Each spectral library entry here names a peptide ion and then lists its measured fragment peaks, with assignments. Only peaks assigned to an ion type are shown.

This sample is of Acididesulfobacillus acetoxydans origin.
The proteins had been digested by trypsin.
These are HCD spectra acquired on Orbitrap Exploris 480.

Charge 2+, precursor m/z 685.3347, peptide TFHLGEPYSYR
[110.072,44] <imm. H>
[120.082,5] <imm. F>
[136.077,8] <imm. Y>
[175.120,16] <y1>
[221.130,17] <a2>
[223.157,15] <int. HL-CO>
[251.152,19] <int. HL>
[368.177,7] <b3-H2O>
[386.184,62] <b3>
[437.217,5] <int. HLGE>
[499.273,9] <b4>
[561.275,61] <y9++>
[871.398,100] <y7>
[984.483,61] <y8>
[1121.537,14] <y9>
ID confidence: 0.99

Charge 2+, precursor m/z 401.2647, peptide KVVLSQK
[101.072,5] <imm. Q>
[101.108,7] <a1>
[129.103,100] <y1-H2O>
[130.087,8] <y1-NH3>
[147.114,16] <y1>
[171.150,2] <int. VV-CO>
[185.166,2] <int. VL-CO>
[199.145,4] <int. VV>
[200.176,3] <a2>
[210.161,4] <b2-H2O>
[211.145,8] <b2-NH3>
[213.161,5] <int. VL>
[216.099,5] <int. SQ>
[228.172,6] <b2>
[257.161,4] <y2-H2O>
[258.146,7] <y2-NH3>
[275.173,7] <y2>
[299.247,1] <a3>
[300.194,1] <int. VLS>
[309.230,2] <b3-H2O>
[310.213,5] <b3-NH3>
[311.172,2] <int. LSQ-H2O>
[312.231,2] <int. VVL>
[327.242,5] <b3>
[329.184,2] <int. LSQ>
[344.195,2] <y3-H2O>
[345.178,3] <y3-NH3>
[362.206,28] <y3>
[392.257,2] <precursor-H2O++>
[392.752,29] <precursor-NH3++>
[399.264,1] <int. VVLS>
[412.330,2] <a4>
[423.302,1] <b4-NH3>
[428.252,3] <int. VLSQ>
[440.325,4] <b4>
[457.280,3] <y4-H2O>
[458.268,1] <y4-NH3>
[475.290,26] <y4>
[509.343,2] <b5-H2O>
[510.334,2] <b5-NH3>
[527.364,3] <b5>
[556.346,3] <y5-H2O>
[574.359,84] <y5>
[638.397,2] <b6-NH3>
[655.419,5] <b6>
[656.405,4] <y6-NH3>
[673.427,61] <y6>
ID confidence: 0.99